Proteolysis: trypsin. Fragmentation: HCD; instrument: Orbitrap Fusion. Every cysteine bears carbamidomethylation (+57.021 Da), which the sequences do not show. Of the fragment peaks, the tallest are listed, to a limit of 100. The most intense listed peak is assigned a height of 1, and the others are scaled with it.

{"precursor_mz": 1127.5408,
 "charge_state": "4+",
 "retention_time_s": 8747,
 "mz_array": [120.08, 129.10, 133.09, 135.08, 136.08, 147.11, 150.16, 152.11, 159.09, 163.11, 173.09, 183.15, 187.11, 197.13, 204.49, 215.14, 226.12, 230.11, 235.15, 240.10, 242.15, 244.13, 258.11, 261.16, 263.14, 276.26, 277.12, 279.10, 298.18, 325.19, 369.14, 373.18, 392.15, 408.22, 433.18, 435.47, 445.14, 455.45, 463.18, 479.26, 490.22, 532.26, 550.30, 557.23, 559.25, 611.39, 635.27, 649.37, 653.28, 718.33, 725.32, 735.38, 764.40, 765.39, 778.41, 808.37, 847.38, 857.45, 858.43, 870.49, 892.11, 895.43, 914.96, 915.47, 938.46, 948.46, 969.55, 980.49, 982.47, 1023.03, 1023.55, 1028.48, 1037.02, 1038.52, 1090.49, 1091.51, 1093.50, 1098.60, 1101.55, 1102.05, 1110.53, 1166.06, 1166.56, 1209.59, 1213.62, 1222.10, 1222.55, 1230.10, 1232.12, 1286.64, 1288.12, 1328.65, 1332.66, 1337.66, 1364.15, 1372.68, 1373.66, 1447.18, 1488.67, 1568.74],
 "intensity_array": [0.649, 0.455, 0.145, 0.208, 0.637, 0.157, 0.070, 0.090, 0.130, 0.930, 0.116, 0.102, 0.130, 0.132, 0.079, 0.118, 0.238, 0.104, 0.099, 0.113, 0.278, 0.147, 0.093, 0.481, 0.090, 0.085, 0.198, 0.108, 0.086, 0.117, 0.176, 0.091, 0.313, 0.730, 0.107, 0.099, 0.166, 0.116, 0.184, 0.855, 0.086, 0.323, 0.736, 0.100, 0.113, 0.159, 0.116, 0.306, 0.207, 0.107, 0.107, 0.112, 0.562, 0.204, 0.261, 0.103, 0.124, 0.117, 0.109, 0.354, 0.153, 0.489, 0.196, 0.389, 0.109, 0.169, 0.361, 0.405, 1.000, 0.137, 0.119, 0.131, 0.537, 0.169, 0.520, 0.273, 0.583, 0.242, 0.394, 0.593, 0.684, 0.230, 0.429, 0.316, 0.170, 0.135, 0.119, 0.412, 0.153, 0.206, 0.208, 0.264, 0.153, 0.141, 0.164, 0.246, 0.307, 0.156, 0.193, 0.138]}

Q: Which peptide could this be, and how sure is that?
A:
- KLQIQCVVEDDKVGTDMLEEQITAFEDYVQSMDVAAFNK (99%)

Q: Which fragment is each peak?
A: 147.11 -> y1 | 261.16 -> y2 | 408.22 -> y3 | 479.26 -> y4 | 550.30 -> y5 | 649.37 -> y6 | 325.19 -> y6++ | 764.40 -> y7 | 895.43 -> y8 | 982.47 -> y9 | 1110.53 -> y10 | 1209.59 -> y11 | 611.39 -> b5 | 870.49 -> b7 | 969.55 -> b8 | 1098.60 -> b9 | 1213.62 -> b10 | 1328.65 -> b11 | 778.41 -> b13++ | 857.45 -> b15++ | 914.96 -> b16++ | 980.49 -> b17++ | 1037.02 -> b18++ | 1101.55 -> b19++ | 1166.06 -> b20++ | 1230.10 -> b21++ | 1286.64 -> b22++ | 129.10 -> y1-H2O | 244.13 -> y2-NH3 | 1093.50 -> y10-NH3 | 1364.15 -> b24-NH3++ | 173.09 -> int(TA) | 197.13 -> int(IT-H2O) | 215.14 -> int(IT) | 230.11 -> int(EQ-CO) | 240.10 -> int(EQ-H2O) | 242.15 -> int(LQ) | 258.11 -> int(EQ) | 277.12 -> int(FE) | 279.10 -> int(DY) | 392.15 -> int(FED) | 433.18 -> int(SMDV) | 463.18 -> int(AFED) | 120.08 -> Imm-F | 136.08 -> Imm-Y | 1102.05 -> b19++ M+1 | 1166.56 -> b20++ M+1